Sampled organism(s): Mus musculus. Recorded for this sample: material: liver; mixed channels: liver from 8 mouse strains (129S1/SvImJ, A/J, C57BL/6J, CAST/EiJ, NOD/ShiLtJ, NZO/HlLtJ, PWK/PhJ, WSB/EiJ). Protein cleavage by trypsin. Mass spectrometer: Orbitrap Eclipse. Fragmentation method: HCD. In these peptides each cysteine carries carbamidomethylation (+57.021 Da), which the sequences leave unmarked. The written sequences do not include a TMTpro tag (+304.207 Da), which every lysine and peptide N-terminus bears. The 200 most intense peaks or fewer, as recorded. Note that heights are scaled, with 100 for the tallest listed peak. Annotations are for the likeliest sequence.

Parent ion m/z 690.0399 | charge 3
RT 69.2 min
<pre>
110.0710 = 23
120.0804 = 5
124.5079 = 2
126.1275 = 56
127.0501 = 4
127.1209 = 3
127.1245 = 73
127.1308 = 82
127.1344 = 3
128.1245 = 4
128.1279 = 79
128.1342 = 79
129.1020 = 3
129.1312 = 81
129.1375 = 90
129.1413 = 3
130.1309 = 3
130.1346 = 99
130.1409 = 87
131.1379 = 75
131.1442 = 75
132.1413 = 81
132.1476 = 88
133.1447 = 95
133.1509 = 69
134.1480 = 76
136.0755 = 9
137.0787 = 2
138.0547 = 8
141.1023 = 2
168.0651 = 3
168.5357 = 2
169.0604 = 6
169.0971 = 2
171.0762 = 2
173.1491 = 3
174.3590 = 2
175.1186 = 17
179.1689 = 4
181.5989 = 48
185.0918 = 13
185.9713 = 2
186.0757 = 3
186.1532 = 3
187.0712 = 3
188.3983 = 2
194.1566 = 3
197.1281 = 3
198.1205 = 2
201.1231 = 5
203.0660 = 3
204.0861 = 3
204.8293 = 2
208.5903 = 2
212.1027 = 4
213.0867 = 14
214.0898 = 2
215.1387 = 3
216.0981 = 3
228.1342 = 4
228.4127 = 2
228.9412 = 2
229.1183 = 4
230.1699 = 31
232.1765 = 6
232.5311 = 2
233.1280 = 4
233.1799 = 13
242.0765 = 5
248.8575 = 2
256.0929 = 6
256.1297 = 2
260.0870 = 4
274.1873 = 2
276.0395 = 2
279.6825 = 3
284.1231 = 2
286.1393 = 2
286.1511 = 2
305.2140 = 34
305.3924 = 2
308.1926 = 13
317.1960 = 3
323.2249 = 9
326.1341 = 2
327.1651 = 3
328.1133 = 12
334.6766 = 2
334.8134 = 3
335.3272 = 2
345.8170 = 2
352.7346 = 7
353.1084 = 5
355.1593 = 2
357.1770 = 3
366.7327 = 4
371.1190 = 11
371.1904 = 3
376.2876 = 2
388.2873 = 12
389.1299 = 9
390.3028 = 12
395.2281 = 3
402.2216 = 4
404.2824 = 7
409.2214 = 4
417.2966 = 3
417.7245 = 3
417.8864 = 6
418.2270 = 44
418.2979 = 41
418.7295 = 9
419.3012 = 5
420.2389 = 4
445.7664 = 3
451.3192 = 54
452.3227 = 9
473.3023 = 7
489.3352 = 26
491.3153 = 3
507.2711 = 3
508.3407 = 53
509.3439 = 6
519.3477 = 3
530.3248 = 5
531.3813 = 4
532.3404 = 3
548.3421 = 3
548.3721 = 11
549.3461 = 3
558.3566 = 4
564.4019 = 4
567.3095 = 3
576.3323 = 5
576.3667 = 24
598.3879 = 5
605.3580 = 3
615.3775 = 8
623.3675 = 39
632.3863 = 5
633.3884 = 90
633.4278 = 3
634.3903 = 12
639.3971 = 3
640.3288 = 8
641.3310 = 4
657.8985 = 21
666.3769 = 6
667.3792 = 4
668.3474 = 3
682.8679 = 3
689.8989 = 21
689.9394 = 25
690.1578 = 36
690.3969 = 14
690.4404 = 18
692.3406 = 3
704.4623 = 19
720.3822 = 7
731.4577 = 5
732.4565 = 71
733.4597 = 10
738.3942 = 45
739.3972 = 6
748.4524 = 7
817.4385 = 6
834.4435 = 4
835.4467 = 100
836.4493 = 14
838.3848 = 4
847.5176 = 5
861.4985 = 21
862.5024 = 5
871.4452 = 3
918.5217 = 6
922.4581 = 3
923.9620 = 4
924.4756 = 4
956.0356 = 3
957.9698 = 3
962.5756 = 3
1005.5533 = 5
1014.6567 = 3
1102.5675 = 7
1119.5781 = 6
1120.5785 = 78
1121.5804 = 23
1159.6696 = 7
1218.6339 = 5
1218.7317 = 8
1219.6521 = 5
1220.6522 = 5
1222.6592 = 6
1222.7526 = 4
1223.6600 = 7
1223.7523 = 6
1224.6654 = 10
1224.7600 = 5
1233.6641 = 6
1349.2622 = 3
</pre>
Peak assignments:
| m/z | ion |
|---|---|
| 451.3192 | y1 |
| 508.3407 | y2 |
| 623.3675 | y3 |
| 738.3942 | y4 |
| 835.4467 | y5 |
| 418.2270 | y5^2+ |
| 418.2979 | b1 |
| 489.3352 | b2 |
| 576.3667 | b3 |
| 633.3884 | b4 |
| 732.4565 | b5 |
| 861.4985 | b6 |
| 918.5217 | b7 |
| 1005.5533 | b8 |
| 1120.5785 | b9 |
| 1233.6641 | b10 |
| 491.3153 | y2-NH3 |
| 605.3580 | y3-H2O |
| 720.3822 | y4-H2O |
| 817.4385 | y5-H2O |
| 409.2214 | y5-H2O^2+ |
| 558.3566 | b3-H2O |
| 615.3775 | b4-H2O |
| 1102.5675 | b9-H2O |
| 390.3028 | a1 |
| 548.3721 | a3 |
| 704.4623 | a5 |
| 169.0604 | int. EG-H2O |
| 185.0918 | int. PD-CO |
| 187.0712 | int. EG |
| 201.1231 | int. VE-CO |
| 203.0660 | int. SD |
| 213.0867 | int. PD |
| 216.0981 | int. ASG |
| 229.1183 | int. VE |
| 242.0765 | int. GSD-H2O |
| 260.0870 | int. GSD |
| 286.1393 | int. GVE |
| 328.1133 | int. PDD |
| 389.1299 | int. EGSD |
| 305.2140 | tag ion |
| 126.1275 | reporter ion |
| 127.1209 | reporter ion |
| 127.1245 | reporter ion |
| 127.1308 | reporter ion |
| 127.1344 | reporter ion |
| 128.1245 | reporter ion |
| 128.1279 | reporter ion |
| 128.1342 | reporter ion |
| 129.1312 | reporter ion |
| 129.1375 | reporter ion |
| 129.1413 | reporter ion |
| 130.1309 | reporter ion |
| 130.1346 | reporter ion |
| 130.1409 | reporter ion |
| 131.1379 | reporter ion |
| 131.1442 | reporter ion |
| 132.1413 | reporter ion |
| 132.1476 | reporter ion |
| 133.1447 | reporter ion |
| 133.1509 | reporter ion |
| 134.1480 | reporter ion |
| 214.0898 | int. PD 13C |
| 418.7295 | y5^2+ 13C |
| 419.3012 | b1 13C |
| 452.3227 | y1 13C |
| 509.3439 | y2 13C |
| 634.3903 | b4 13C |
| 733.4597 | b5 13C |
| 739.3972 | y4 13C |
| 836.4493 | y5 13C |
| 862.5024 | b6 13C |
| 1121.5804 | b9 13C |
Top hit: LASGVEGSDIPDDGK
Estimated probability: 0.99
Elemental formula: C76[13C]14H148N18[15N]4O32; Calculated monoisotopic mass: 2067.0981 Da; Backbone bonds with an ion: 14 of 14; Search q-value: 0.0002; Neutral mass: 2067.098 Da; Order not fixed by the main ion series: none